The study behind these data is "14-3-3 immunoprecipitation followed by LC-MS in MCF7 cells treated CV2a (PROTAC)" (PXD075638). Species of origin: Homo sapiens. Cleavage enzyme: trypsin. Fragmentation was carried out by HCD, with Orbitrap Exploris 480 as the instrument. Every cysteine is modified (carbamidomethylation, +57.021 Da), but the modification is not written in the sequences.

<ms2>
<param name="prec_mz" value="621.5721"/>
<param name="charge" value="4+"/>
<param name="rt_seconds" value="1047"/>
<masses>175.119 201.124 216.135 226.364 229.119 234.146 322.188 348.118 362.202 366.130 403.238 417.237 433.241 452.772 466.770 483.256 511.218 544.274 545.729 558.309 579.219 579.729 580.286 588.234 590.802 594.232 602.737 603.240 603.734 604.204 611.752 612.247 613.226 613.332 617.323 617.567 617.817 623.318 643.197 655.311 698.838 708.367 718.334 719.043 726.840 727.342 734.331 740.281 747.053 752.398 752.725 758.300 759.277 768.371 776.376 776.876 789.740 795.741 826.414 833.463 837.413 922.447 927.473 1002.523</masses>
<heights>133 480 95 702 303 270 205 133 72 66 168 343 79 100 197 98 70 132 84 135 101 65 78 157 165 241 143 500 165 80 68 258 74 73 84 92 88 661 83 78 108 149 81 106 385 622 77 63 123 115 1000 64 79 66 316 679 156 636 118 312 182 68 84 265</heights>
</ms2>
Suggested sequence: VETLRPHVVGSGGNDKEKEEFR
Estimated confidence: very likely
Close rivals: none found
PTMs: none
Theoretical neutral mass: 2482.2564 Da
Mass error: +1.1 ppm
Intensity explained: 29%
Cleavages seen: 9 of 21
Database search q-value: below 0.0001
Source protein: Serine/threonine-protein kinase MARK2 (MARK2, Q7KZI7)
Protein positions: 665-686
Species: Homo sapiens
Order taken from the database: V1-E2, T3-H7, G10-D15, K18-E20
What each peak is:
  175.119 y1
  322.188 y2
  708.367 y5
  837.413 y6
  483.256 y7(2+)
  726.840 y13(2+)
  776.376 y14(2+)
  229.119 b2
  833.463 b7
  417.237 b7(2+)
  466.770 b8(2+)
  718.334 y13-17(2+)
  201.124 a2
  727.342 y13(2+) 13C